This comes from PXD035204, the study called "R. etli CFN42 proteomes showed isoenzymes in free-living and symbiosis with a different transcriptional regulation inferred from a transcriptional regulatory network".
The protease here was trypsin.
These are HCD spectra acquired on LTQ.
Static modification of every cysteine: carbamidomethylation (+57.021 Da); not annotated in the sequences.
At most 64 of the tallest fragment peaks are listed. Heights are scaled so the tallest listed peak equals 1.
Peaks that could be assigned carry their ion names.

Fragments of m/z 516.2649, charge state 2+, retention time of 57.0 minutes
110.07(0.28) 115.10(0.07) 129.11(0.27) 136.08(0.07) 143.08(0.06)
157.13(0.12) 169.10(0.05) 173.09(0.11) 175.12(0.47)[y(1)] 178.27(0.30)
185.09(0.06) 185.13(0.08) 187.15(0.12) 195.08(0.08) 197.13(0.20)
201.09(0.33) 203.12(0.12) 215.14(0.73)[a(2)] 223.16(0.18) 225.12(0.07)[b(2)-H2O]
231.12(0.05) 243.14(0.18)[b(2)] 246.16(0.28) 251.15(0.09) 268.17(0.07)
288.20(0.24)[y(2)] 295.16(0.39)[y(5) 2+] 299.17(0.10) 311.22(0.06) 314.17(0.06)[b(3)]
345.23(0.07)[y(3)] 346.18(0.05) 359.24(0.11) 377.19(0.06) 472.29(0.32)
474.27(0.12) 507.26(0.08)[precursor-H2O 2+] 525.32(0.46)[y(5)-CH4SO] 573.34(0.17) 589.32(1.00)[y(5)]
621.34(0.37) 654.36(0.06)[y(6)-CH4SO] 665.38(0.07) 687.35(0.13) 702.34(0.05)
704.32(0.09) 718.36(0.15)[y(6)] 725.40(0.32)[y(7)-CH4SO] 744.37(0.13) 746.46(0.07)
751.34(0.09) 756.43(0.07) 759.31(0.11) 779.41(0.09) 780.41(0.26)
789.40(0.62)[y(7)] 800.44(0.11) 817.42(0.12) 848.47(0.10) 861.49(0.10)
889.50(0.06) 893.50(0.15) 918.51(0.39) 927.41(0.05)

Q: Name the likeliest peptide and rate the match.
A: EIAEPM[Oxidation]GIR, probability 0.99

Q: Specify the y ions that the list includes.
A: y1, y2, y3, y5, y6 and y7.

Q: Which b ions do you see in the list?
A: b2 and b3.